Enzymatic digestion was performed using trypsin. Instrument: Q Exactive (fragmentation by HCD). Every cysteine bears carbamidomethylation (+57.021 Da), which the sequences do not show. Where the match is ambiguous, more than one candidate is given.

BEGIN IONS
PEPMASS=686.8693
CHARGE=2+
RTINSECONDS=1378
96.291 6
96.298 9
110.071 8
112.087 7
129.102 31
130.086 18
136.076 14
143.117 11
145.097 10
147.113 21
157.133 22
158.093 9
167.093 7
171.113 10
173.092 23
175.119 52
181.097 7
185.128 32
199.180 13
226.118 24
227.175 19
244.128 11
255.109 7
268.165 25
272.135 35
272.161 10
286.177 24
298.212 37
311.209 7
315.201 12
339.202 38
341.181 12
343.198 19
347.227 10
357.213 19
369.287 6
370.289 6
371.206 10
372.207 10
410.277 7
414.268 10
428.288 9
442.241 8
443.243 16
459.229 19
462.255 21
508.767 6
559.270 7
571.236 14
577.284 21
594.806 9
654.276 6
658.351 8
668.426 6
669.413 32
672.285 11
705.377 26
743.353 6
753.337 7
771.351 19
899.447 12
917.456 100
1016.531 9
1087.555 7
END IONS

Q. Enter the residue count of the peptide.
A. Residues: 13.

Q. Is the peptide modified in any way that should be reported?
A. Yes. Reportable: deamidation on N9.

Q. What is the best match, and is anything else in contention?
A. IATAVPDKN[Deamidated]DTVK - 99%

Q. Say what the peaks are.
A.
* 129.10 = y1-H2O
* 130.09 = y1-NH3
* 143.12 = internal AV-CO
* 145.10 = internal AT-CO
* 147.11 = y1
* 157.13 = a2
* 171.11 = internal AV
* 173.09 = internal AT
* 185.13 = b2
* 244.13 = internal DK
* 268.17 = b3-H2O
* 272.16 = internal TAV
* 286.18 = b3
* 339.20 = b4-H2O
* 341.18 = internal PDK
* 343.20 = internal ATAV
* 347.23 = y3
* 357.21 = b4
* 459.23 = y8++
* 462.26 = y4
* 508.77 = y9++
* 559.27 = y5-H2O
* 571.24 = internal PDKN[Deamidated]D
* 577.28 = y5
* 594.81 = y11++
* 672.29 = internal PDKN[Deamidated]DT
* 705.38 = y6
* 899.45 = y8-H2O
* 917.46 = y8
* 1016.53 = y9
* 1087.56 = y10